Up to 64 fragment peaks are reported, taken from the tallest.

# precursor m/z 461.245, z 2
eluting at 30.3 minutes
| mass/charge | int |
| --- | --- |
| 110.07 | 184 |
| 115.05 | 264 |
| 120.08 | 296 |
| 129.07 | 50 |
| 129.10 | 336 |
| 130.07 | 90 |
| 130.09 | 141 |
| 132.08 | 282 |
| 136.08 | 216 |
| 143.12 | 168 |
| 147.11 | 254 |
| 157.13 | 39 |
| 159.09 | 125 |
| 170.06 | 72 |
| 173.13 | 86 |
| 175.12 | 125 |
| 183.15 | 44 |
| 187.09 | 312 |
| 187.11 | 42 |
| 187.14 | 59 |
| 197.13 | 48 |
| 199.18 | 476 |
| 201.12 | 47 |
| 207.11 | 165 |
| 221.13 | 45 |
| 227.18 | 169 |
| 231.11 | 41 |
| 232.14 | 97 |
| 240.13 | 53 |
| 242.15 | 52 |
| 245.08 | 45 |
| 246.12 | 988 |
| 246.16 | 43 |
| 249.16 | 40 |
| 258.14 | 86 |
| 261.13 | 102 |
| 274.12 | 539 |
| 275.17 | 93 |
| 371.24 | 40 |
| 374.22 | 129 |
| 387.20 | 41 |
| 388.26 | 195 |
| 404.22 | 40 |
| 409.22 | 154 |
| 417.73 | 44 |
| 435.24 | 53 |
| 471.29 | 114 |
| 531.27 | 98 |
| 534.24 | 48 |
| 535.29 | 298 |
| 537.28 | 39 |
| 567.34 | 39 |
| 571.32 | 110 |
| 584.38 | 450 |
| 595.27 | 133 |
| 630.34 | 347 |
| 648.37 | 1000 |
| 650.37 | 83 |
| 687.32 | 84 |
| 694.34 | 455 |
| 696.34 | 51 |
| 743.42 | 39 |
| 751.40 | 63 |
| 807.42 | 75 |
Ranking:
1. SWIM[Oxidation]LQK (confident)
Modifications: oxidation on M4
Theoretical neutral mass: 920.4790 Da
Intensity explained: 47%
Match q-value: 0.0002
Order not shown by the fragments: none
Ions assigned: 648.37 y5 | 246.12 a2 | 274.12 b2 | 584.38 y5-CH4SO | 129.10 y1-H2O | 535.29 y4 | 147.11 y1 | 388.26 y3 | 409.22 y6-NH3 2+ | 130.09 y1-NH3 | 159.09 W immonium | 471.29 y4-CH4SO | 275.17 y2 | 258.14 y2-NH3 | 534.24 b4 | 417.73 y6 2+ | 387.20 b3
Apparently also in the isolation window: LIVC[Carbamidomethyl]LM[Oxidation]R (2+, m/z 460.76): 175.12 y1 | 227.18 b2 | 435.24 y3 | 595.27 y4 | 694.34 y5 | 807.42 y6

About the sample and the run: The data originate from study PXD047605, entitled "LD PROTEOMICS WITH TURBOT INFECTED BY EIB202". The biological material was derived from Scophthalmus maximus. Recorded for this sample: material: liver lipid droplets; time: 48 hours post-injection; treatment: PBS injection (control). For digestion, trypsin was used. The mass spectrometer used was Q Exactive HF, with HCD as the fragmentation method.